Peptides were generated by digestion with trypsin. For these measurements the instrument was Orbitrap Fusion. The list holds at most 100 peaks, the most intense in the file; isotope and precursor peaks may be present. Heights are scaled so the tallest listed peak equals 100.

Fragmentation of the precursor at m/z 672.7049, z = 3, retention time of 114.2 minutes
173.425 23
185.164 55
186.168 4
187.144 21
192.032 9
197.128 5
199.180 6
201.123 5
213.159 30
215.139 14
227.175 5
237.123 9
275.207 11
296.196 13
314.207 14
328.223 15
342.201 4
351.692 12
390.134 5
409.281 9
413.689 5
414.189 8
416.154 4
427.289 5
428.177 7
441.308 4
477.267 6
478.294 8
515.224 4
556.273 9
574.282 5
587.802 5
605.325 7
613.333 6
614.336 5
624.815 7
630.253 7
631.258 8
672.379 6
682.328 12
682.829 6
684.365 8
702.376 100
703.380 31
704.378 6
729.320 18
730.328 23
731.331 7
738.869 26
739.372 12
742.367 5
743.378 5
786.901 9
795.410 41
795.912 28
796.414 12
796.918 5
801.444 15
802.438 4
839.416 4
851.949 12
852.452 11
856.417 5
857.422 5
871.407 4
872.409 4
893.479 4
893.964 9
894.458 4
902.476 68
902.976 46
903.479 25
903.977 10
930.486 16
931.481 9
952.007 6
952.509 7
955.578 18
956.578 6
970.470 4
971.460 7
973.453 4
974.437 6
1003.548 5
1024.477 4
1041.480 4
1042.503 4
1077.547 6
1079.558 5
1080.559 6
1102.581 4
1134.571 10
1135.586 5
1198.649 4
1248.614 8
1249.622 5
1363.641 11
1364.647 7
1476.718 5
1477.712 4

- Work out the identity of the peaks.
  275.207: y(2) +KK
477.267: y(4) +SD
605.325: y(6) +GA
702.376: y(7) +P
351.692: y(7) 2+
801.444: y(8) +V
930.486: y(9) +E
1077.547: y(10) +F
1134.571: y(11) +G
1248.614: y(12) +N
624.815: y(12) 2+
1363.641: y(13) +D
682.328: y(13) 2+
1476.718: y(14) +L
738.869: y(14) 2+
795.410: y(15) 2+ +L
851.949: y(16) 2+ +I
902.476: y(17) 2+ +T
952.007: y(18) 2+ +V
213.159: b(2) +IV
314.207: b(3) +T
427.289: b(4) +I
684.365: y(7)-H2O
786.901: y(15)-NH3 2+
893.479: y(17)-H2O 2+
893.964: y(17)-NH3 2+
296.196: b(3)-H2O
409.281: b(4)-H2O
1198.649: b(11)-NH3
185.164: a(2)
187.144: internal TI-CO
197.128: internal VP
199.180: internal IL-CO
201.123: internal VT
215.139: internal TI
227.175: internal IL
328.223: internal TIL
342.201: internal LLD
428.177: internal PGASD
441.308: internal TILL
556.273: internal PGASDK
186.168: a(2) isotope
682.829: y(13) 2+ isotope
703.380: y(7) isotope
704.378: y(7) 2nd isotope
739.372: y(14) 2+ isotope
795.912: y(15) 2+ isotope
796.414: y(15) 2+ 2nd isotope
796.918: y(15) 2+ 3rd isotope
852.452: y(16) 2+ isotope
894.458: y(17)-NH3 2+ isotope
902.976: y(17) 2+ isotope
903.479: y(17) 2+ 2nd isotope
903.977: y(17) 2+ 3rd isotope
931.481: y(9) isotope
952.509: y(18) 2+ isotope
1249.622: y(12) isotope
1364.647: y(13) isotope
1477.712: y(14) isotope

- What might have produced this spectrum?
  1. IVTILLDNGFEVPGASDKK, firm, 99%
Probably co-isolated: DYHVDVPFANNEGFYVK (3+, m/z 671.98): b(3) 416.154, b(4) 515.224, y(5) 613.333, b(5) 630.253, b(6) 729.320, y(7) 856.417